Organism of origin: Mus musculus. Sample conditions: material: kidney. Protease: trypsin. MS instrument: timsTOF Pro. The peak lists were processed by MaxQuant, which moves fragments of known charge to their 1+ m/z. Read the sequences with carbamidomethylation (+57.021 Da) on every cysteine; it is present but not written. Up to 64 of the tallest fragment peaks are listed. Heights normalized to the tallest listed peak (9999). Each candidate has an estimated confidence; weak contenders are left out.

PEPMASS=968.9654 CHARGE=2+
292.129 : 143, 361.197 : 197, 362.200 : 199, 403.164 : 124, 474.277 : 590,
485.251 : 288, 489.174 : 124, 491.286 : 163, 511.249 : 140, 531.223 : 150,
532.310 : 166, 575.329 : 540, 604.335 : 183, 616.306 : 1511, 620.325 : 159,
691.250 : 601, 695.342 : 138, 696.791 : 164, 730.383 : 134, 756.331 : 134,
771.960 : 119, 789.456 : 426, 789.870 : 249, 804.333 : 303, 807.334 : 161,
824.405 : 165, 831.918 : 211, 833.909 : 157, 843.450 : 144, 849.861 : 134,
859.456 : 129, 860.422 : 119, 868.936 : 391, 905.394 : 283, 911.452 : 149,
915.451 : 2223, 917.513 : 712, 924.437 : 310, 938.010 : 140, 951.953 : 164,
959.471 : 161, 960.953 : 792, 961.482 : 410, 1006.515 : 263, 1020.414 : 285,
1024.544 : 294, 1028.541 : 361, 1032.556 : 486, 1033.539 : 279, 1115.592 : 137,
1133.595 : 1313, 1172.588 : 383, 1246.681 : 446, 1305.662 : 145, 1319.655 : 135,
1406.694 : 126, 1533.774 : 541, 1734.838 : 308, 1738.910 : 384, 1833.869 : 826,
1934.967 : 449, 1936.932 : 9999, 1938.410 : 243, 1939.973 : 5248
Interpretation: AMAEQCITDQK[+86.0368]TLWR (prob. 0.90)
Modifications: hydroxyisobutyrylation on K11
Formula: C82H133N23O27S2
Theoretical neutral mass: 1935.9183 Da
Precursor error: -1.0 ppm
Matched intensity: 48%
Protein match: Quinone oxidoreductase-like protein 2 (Cryzl2, Q3UNZ8)
Position in protein: 117-131
Organism: Mus musculus
Cleavage: one end was not made by the enzyme
Stretches of unproven order: A1-M2, A3-E4, W14-R15
Peak assignments: y2 361.197; b4 403.164; y3 474.277; internal AEQC 489.174; b5 531.223; y4 575.329; b6 691.250; y10-NH3++ 695.342; y5 789.456; b7 804.333; b8 905.394; y6 917.513; y14-H2O++ 924.437; b9 1020.414; y7 1032.556; y8-H2O 1115.592; y8 1133.595; y9 1246.681; y10 1406.694; y13 1734.838; precursor 1936.932